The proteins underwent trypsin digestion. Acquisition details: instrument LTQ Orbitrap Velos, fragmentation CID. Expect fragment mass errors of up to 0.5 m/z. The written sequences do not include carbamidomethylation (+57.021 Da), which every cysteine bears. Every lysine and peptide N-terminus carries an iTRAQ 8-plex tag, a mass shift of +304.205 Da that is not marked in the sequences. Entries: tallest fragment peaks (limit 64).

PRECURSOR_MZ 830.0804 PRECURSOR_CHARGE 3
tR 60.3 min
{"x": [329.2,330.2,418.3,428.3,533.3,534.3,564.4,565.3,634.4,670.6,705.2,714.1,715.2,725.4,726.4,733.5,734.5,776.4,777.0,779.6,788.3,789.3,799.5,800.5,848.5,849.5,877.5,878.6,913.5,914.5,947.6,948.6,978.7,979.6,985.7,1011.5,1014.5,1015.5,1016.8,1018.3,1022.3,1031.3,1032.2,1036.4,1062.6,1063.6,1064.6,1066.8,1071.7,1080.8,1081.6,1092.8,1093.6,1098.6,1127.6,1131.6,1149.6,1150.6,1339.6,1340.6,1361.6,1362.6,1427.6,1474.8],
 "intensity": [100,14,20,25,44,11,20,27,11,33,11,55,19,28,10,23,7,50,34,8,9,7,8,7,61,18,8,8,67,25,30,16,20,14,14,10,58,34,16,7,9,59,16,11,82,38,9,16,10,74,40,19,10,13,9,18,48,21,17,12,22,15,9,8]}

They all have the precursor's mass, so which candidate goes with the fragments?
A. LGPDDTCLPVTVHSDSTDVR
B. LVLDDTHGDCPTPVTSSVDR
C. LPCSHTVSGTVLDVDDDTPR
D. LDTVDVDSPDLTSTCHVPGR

Best fit: D
Ion matches (b and y): 5 for A, 3 for B, 2 for C and 26 for D.

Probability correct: 99%
Peak identities: 329.2 [y3]; 418.3 [b1]; 428.3 [y4]; 533.3 [b2]; 534.3 [b2 iso1]; 564.4 [y10^2]; 565.3 [y5]; 634.4 [b3]; 670.6 [y12^2]; 714.1 [y13^2]; 725.4 [y6]; 726.4 [y6 iso1]; 733.5 [b4]; 734.5 [b4 iso1]; 779.6 [b12-H2O^2]; 788.3 [b12^2]; 848.5 [b5]; 849.5 [b5 iso1]; 878.6 [y16^2]; 913.5 [y8]; 914.5 [y8 iso1]; 947.6 [b6]; 948.6 [b6 iso1]; 978.7 [y18^2]; 1014.5 [y9]; 1015.5 [y9 iso1]; 1031.3 [b16^2]; 1036.4 [y19^2]; 1062.6 [b7]; 1063.6 [b7 iso1]; 1071.7 [b17-H2O^2]; 1080.8 [b17^2]; 1127.6 [y10]; 1131.6 [b8-H2O]; 1149.6 [b8]; 1150.6 [b8 iso1]; 1339.6 [y12]; 1340.6 [y12 iso1]; 1361.6 [b10]; 1362.6 [b10 iso1]; 1474.8 [b11]